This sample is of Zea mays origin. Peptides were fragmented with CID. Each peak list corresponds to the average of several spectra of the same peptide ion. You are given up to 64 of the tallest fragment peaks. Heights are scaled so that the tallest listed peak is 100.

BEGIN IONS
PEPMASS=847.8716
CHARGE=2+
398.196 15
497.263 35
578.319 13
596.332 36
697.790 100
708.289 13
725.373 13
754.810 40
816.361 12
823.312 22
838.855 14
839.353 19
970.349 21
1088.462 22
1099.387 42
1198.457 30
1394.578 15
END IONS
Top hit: VSNPVVEM(ox)DGDEMTR
Reliability: 0.99
Other possibilities: none
Mods: oxidation on M8
Chemical formula: C67H111N19O28S2
Bond coverage: 8 of 14
Order not fixed by the main ion series: V1-S2, G10-R15
Fragment matches:
| m/z | ion |
|---|---|
| 697.790 | y12++ |
| 1099.387 | y9 |
| 754.810 | y13++ |
| 596.332 | b6 |
| 497.263 | b5 |
| 1198.457 | y10 |
| 823.312 | y7 |
| 970.349 | y8 |
| 839.353 | precursor-NH3++ |
| 398.196 | b4 |
| 1394.578 | y12 |
| 838.855 | precursor-H2O++ |
| 708.289 | y6 |
| 578.319 | b6-H2O |
| 725.373 | b7 |